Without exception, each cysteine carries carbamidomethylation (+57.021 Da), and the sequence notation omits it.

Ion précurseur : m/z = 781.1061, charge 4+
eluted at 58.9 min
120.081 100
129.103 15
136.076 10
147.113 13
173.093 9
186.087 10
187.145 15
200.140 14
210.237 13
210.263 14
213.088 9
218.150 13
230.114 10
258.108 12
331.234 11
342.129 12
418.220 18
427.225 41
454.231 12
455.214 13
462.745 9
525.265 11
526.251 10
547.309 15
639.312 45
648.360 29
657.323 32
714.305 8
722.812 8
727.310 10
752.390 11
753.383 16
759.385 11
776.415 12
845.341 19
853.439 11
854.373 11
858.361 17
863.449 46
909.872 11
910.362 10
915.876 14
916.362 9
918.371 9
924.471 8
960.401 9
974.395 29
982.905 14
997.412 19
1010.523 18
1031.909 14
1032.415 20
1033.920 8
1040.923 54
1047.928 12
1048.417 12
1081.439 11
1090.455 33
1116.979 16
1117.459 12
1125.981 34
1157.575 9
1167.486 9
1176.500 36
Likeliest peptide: QETLANITAVSYDFDEEFFSQTSELAK and a calcium ion in place of two protons (+37.947 Da), position not fixed by the fragments (0.90)
Measured neutral mass: 3120.395 Da
What each peak is:
  120.081 F immonium
  129.103 y1-H2O
  136.076 Y immonium
  147.113 y1
  173.093 int. TA
  186.087 int. AN
  200.140 y2-H2O
  218.150 y2
  230.114 a2
  258.108 b2
  331.234 y3
  342.129 b3-NH3
  454.231 b4-H2O
  455.214 b4-NH3
  525.265 b5-H2O
  526.251 b5-NH3
  547.309 y5
  639.312 b6-H2O
  648.360 y6
  657.323 b6
  727.310 y12++
  752.390 b7-H2O
  753.383 b7-NH3
  759.385 y7-NH3
  776.415 y7
  853.439 b8-H2O
  858.361 y14++
  863.449 y8
  915.876 y15++
  924.471 b9-H2O
  997.412 y16++
  1010.523 y9
  1031.909 y17-H2O++
  1032.415 y17-NH3++
  1040.923 y17++
  1081.439 y18-H2O++
  1090.455 y18++
  1116.979 y19-H2O++
  1117.459 y19-NH3++
  1125.981 y19++
  1157.575 y10
  1167.486 y20-H2O++
  1176.500 y20++

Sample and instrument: Material from Homo sapiens was analysed. Digestion: trypsin. Fragmentation by HCD; spectra measured on LTQ Orbitrap.